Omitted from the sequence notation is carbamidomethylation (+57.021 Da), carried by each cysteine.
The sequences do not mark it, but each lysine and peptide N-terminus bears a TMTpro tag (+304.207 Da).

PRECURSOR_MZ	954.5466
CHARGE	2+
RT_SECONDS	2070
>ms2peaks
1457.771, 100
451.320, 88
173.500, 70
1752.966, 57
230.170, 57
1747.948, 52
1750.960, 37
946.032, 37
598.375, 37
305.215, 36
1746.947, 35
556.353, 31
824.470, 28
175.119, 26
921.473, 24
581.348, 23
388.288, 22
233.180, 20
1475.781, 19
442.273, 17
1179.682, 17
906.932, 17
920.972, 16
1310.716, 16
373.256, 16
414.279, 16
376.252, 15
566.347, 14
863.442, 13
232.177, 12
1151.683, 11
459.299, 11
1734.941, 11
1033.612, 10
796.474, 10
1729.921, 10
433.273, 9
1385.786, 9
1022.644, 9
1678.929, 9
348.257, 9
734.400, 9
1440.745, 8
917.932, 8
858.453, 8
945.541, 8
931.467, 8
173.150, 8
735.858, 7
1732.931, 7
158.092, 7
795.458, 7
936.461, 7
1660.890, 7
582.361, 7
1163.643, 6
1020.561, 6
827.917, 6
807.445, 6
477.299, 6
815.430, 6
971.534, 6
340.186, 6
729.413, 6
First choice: HRPELIEYDK - 0.99
Formula: C74[13C]14H140N18[15N]4O24; Calculated monoisotopic mass: 1907.0762 Da; Precursor error: +1.3 ppm; Intensity explained: 41%; Bonds covered: 8 of 9; Measured neutral mass: 1907.079 Da; Order not fixed by the main ion series: P3-E4
Peak identities: 1457.771: b9, 451.320: y1, 946.032: precursor-NH3++, 598.375: b2, 305.215: cleaved tag, 824.470: b4, 581.348: b2-NH3, 442.273: b1, 1179.682: b7, 1310.716: y8, 414.279: a1, 566.347: y2, 1151.683: a7, 1033.612: b6-NH3, 796.474: a4, 1440.745: b9-NH3, 858.453: y4, 945.541: precursor-H2O++, 807.445: b4-NH3, 971.534: y5, 340.186: internal PEL, 729.413: y3

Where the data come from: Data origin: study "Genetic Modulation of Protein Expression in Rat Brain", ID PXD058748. Sample source (organism): Rattus norvegicus. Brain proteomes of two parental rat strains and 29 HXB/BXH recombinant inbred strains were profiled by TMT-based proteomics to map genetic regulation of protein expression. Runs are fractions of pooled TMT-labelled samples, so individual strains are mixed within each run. Sample details: material: whole brain. Proteins were proteolysed with trypsin. Measured on Orbitrap Fusion (HCD).